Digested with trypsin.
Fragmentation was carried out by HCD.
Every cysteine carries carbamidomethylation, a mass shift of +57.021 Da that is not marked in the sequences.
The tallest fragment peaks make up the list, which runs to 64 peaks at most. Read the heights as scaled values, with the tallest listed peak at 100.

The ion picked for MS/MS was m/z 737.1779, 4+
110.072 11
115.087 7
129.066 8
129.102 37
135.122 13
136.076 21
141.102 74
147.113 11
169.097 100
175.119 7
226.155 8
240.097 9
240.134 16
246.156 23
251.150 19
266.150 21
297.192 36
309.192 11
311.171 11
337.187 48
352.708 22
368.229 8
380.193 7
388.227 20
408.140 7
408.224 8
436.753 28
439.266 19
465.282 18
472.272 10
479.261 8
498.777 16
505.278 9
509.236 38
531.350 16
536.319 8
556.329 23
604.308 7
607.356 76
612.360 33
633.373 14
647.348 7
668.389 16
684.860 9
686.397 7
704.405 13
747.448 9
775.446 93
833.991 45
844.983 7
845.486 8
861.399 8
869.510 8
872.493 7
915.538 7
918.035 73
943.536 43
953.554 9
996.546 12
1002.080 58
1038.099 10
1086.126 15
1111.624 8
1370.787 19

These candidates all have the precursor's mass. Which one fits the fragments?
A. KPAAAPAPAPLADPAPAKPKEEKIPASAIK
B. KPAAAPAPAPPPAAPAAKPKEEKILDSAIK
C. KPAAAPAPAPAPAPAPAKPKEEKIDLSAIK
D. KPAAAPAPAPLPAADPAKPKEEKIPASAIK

Option C, KPAAAPAPAPAPAPAPAKPKEEKIDLSAIK.

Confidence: 99%
Annotated peaks:
129.10: y1-H2O+
141.10: int(PA-CO)
147.11: y1+
169.10: int(PA)
226.16: b2+
240.13: int(PAA)
266.15: int(PAP)
297.19: b3+
311.17: int(PAAA)
337.19: int(APAP)
352.71: b8++
368.23: b4+
388.23: b9++
408.22: int(PAAAP)
436.75: b10++
439.27: b5+
465.28: int(PAPAK)
472.27: b11++
479.26: int(PAAAPA)
505.28: int(PAPAPA)
531.35: y5+
536.32: b6+
556.33: y15+++
607.36: b7+
612.36: y17+++
668.39: y19+++
686.40: b8-H2O+
704.41: b8+
747.45: a9+
775.45: b9+
833.99: y15++
869.51: y16++
872.49: b10+
915.54: a11+
918.04: y17++
943.54: b11+
953.55: y18++
1002.08: y19++
1086.13: y21++
1111.62: b13+
1370.79: y12+